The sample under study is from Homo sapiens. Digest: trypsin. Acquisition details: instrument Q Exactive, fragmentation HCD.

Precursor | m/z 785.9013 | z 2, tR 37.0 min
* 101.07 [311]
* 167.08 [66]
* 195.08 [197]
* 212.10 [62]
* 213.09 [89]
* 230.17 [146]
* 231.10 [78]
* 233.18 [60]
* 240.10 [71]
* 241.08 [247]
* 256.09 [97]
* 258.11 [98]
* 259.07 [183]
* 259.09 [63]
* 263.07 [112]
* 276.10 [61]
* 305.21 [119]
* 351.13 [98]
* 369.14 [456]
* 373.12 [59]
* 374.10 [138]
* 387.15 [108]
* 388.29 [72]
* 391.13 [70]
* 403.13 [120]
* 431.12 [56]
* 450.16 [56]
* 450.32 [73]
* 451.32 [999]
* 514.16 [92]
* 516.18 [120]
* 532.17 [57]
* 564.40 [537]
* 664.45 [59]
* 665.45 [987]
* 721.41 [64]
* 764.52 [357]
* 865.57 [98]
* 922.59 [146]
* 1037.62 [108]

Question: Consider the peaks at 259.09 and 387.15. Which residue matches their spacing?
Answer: The two peaks differ by 128.06; this matches glutamine (Q), residue mass 128.06.

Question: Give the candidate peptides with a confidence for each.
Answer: EEQM(ox)DGTVTLK(tmtpro) (prob. 99%)

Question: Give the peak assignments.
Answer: 451.32 -> y1, 564.40 -> y2, 665.45 -> y3, 764.52 -> y4, 865.57 -> y5, 922.59 -> y6, 1037.62 -> y7, 259.09 -> b2, 387.15 -> b3, 241.08 -> b2-H2O, 369.14 -> b3-H2O, 516.18 -> b4-H2O, 231.10 -> a2, 240.10 -> int EQ-H2O, 258.11 -> int EQ, 263.07 -> int M(ox)D, 276.10 -> int QM(ox), 391.13 -> int QM(ox)D, 101.07 -> imm Q, 305.21 -> intact tag